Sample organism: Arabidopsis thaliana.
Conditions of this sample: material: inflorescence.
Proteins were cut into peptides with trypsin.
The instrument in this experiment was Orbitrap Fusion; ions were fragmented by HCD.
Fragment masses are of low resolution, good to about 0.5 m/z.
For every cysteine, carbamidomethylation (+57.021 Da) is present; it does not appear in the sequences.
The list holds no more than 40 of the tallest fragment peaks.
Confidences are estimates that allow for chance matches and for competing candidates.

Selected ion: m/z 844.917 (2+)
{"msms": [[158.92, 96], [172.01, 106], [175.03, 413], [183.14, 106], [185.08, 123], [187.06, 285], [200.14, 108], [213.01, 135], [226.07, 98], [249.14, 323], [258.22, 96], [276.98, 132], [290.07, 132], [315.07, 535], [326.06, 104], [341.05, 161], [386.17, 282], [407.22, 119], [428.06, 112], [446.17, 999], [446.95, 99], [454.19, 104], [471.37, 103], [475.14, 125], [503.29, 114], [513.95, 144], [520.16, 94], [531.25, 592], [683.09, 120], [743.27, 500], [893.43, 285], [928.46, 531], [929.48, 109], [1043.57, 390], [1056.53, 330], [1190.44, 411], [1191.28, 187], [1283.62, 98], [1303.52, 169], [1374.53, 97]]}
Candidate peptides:
* GEQALFDGQPDLKDR, 0.99
Molecular formula: C72H113N21O26; Calculated mass: 1687.8166 Da; Share of listed intensity explained: 53%; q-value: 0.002; Order not fixed by the main ion series: G1-E2, G8-Q9, P10-D11, L12-K13
Fragment ions: 175.03 y1; 290.07 y2; 531.25 y4; 743.27 y6; 928.46 y8; 1043.57 y9; 1190.44 y10; 1303.52 y11; 1374.53 y12; 187.06 b2; 315.07 b3; 386.17 b4; 158.92 a2; 471.37 a5; 929.48 y8 13C; 1191.28 y10 13C